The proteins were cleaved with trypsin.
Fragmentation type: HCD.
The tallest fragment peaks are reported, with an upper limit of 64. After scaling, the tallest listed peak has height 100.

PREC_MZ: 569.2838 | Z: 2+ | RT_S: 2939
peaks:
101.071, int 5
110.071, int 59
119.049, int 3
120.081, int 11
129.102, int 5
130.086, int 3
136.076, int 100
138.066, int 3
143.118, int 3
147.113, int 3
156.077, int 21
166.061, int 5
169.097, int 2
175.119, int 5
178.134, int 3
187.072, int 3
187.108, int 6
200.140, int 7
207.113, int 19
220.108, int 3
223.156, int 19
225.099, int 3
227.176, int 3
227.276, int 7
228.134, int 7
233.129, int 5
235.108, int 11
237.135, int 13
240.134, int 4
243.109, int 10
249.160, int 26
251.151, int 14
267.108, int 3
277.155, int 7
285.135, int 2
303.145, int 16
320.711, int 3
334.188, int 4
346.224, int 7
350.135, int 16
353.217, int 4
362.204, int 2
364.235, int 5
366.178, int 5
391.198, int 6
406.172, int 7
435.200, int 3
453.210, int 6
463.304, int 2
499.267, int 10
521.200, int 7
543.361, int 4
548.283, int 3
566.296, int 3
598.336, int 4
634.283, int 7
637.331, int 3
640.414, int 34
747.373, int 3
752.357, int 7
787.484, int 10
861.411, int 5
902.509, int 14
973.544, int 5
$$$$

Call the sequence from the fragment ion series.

Precursor (2+) at m/z 569.2838: neutral mass 1136.553 Da.

Beginning at water plus a proton (19.018), read the y ions from the C-terminus:
y1 156.077: +137.059 = H
y2 243.109: +87.032 = S
y3 406.172: +163.063 = Y
y4 521.200: +115.028 = D
y5 634.283: +113.083 = L/I
y6 747.373: +113.090 = L/I
y7 861.411: +114.038 = N
From: last y ion; to: whole peptide (MH+); difference: 276.15 = a gap, perhaps L/I + Y

For the b series, read from the N-terminus and start from a proton (1.007):
b2 277.155: +276.148 = a gap, perhaps L/I + Y
b3 391.198: +114.043 = N

What the steps support is [276.148]NLLDYSH; they leave the rest open. I and L are not distinguished.

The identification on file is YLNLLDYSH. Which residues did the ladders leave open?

Gap 276.148 -> YL (276.147)
Peptide mass: 1136.550 Da (calculated).

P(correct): 0.99
Marked peaks:
110.071,immonium H
136.076,immonium Y
138.066,y(1)-H2O
156.077,y(1)
200.140,internal-LN-CO
225.099,y(2)-H2O
227.176,internal-LL
228.134,internal-LN
243.109,y(2)
249.160,a(2)
277.155,b(2)
391.198,b(3)
406.172,y(3)
521.200,y(4)
634.283,y(5)
747.373,y(6)
861.411,y(7)